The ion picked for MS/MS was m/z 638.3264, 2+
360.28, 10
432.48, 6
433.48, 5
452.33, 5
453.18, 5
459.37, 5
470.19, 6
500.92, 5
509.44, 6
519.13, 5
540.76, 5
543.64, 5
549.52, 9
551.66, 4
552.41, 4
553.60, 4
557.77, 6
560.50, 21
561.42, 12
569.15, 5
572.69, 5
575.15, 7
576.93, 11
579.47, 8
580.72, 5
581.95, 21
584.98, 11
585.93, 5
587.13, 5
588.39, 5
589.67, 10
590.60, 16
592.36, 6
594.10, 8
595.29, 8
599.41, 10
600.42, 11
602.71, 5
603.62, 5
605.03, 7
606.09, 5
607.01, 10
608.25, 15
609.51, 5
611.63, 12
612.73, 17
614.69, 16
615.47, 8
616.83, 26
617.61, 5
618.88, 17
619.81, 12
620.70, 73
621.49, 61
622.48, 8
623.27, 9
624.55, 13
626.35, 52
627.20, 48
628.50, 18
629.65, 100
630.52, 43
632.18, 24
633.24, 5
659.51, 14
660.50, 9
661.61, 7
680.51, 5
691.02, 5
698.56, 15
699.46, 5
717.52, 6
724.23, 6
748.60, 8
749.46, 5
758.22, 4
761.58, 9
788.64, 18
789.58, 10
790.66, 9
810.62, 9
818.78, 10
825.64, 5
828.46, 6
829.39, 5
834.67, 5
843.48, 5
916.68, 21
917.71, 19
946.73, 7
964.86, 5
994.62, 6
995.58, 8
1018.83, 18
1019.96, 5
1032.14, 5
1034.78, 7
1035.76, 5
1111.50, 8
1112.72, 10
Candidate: EQTEEVQSVVK
Assignment confidence: 98%
PTMs: none
Elemental formula: C53H90N14O22
Monoisotopic mass: 1274.6354 Da
Precursor mass error: +2.2 ppm
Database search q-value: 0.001
Fragment annotation: 432.48 y4; 560.50 y5; 599.41 b5-18; 600.42 b5-17; 629.65 precursor-18^2+; 659.51 y6; 698.56 b6-18; 788.64 y7; 789.58 y7 iso1; 1018.83 y9; 1019.96 y9 iso1; 1112.72 b10-17

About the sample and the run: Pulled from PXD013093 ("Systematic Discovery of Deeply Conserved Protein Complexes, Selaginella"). The analysed material came from Selaginella moellendorffii. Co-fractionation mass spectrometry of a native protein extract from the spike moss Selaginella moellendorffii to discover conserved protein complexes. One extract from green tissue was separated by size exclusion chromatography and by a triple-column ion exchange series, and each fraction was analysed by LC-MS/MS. Recorded for this sample: run type: fraction series; material: green tissue; extract: native protein extract, size exclusion chromatography; fraction: SEC fraction 04. Proteolysis: trypsin. Spectra were acquired on Orbitrap Fusion Lumos. Fragments were measured at unit resolution, so match them within 0.5 m/z.